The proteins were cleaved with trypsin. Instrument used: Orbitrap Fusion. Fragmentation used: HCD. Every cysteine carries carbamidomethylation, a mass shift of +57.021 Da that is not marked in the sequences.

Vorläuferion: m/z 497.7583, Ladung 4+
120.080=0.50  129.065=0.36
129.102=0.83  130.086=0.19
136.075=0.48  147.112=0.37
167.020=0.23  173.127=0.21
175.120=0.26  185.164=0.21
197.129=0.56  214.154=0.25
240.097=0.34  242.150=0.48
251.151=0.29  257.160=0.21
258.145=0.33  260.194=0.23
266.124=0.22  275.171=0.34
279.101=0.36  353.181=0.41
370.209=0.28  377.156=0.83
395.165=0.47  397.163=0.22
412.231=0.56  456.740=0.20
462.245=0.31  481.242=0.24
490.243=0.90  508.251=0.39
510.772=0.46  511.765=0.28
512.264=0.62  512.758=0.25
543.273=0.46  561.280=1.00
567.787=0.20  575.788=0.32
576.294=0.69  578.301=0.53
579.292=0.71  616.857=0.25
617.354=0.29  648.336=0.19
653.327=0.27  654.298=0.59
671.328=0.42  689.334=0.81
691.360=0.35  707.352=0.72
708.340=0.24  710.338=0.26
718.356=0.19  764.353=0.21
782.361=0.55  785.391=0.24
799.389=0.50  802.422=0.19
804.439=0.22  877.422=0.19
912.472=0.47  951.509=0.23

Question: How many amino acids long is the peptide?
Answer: Its length is 16 residues.

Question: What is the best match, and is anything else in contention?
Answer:
1) EQHLAQLQQLQQMHQK (prob. 99%)

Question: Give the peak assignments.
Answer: 147.112 is y1+ +K, 275.171 is y2+ +Q, 412.231 is y3+ +H, 543.273 is y4+ +M, 671.328 is y5+ +Q, 799.389 is y6+ +Q, 912.472 is y7+ +L, 456.740 is y7++, 395.165 is b3+ +EQH, 508.251 is b4+ +L, 579.292 is b5+ +A, 707.352 is b6+ +Q, 129.102 is y1-H2O+, 130.086 is y1-NH3+, 257.160 is y2-H2O+, 258.145 is y2-NH3+, 654.298 is y5-NH3+, 782.361 is y6-NH3+, 240.097 is b2-H2O+, 377.156 is b3-H2O+, 490.243 is b4-H2O+, 561.280 is b5-H2O+, 689.334 is b6-H2O+, 802.422 is b7-H2O+, 214.154 is internal-QL-CO, 242.150 is internal-QL, 251.151 is internal-HL, 266.124 is internal-QH, 370.209 is internal-QLQ, 397.163 is internal-QMH

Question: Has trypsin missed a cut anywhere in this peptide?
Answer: No missed sites.

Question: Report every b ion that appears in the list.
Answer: b3, b4, b5 and b6.